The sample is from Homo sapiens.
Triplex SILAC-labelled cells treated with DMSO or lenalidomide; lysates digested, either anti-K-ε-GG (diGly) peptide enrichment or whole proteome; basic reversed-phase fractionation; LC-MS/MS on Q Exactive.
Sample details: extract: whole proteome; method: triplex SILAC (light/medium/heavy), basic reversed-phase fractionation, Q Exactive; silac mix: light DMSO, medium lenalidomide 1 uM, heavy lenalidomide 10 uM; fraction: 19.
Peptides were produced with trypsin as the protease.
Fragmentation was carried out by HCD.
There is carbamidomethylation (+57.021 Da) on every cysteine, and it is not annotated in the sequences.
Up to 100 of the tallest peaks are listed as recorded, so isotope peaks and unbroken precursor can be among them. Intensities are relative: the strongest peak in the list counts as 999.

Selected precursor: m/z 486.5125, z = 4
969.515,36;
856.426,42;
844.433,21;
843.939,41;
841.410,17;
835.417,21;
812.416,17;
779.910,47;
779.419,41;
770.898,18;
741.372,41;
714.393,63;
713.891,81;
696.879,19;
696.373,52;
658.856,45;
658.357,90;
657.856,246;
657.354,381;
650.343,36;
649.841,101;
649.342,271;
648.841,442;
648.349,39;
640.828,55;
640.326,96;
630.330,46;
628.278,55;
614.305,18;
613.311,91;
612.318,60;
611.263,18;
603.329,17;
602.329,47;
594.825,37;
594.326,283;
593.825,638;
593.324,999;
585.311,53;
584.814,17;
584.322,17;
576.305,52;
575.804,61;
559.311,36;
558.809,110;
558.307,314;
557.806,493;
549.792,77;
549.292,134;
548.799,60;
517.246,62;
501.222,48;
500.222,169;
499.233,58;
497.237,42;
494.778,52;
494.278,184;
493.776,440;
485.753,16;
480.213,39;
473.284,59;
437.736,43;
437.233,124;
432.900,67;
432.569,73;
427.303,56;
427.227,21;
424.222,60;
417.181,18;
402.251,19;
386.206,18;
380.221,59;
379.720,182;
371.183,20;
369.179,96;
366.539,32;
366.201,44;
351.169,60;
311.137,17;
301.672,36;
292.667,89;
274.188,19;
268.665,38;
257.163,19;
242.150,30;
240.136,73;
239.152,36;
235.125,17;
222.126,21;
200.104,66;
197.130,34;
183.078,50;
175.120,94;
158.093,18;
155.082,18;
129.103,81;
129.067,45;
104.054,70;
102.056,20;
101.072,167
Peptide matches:
- QKEMLQAQLDREAQVR, 99%
Mods: none; Monoisotopic mass: 1942.0054 Da; Cleavages seen: 14 of 15; Species: Homo sapiens; Measured neutral mass: 1942.021 Da; Residues whose order the peaks leave open: Q1-K2
Assigned peaks:
mz,ion
101.07,a1
102.06,imm(E)
104.05,imm(M)
158.09,y1-17
175.12,y1
200.10,internal QA
239.15,b2-18
240.14,b2-17
242.15,internal LQ
257.16,b2
274.19,y2
292.67,y5-18^2
301.67,y5^2
369.18,b3-17
371.18,b6-17^2
379.72,y6^2
380.22,y6^2 iso1
386.21,b3
402.25,y3
437.23,y7^2
437.74,y7^2 iso1
473.28,y4
493.78,y8^2
494.28,y8^2 iso1
494.78,y8^2 iso2
499.23,b4-18
500.22,b4-17
501.22,b4-17 iso1
517.25,b4
548.80,y9-18^2
549.29,y9-17^2
549.79,y9-17^2 iso1
557.81,y9^2
558.31,y9^2 iso1
558.81,y9^2 iso2
559.31,y9^2 iso3
584.32,y5-18
584.81,y10-17^2
593.32,y10^2
593.83,y10^2 iso1
594.33,y10^2 iso2
594.83,y10^2 iso3
602.33,y5
603.33,y5 iso1
612.32,b5-18
613.31,b5-17
630.33,b5
648.35,y11-18^2
648.84,y11-17^2
649.34,y11-17^2 iso1
649.84,y11-17^2 iso2
650.34,y11-17^2 iso3
657.35,y11^2
657.86,y11^2 iso1
658.36,y11^2 iso2
658.86,y11^2 iso3
713.89,y12^2
714.39,y12^2 iso1
741.37,b6-17
770.90,y13-17^2
779.42,y13^2
843.94,y14^2
856.43,y7-17
969.52,y8-17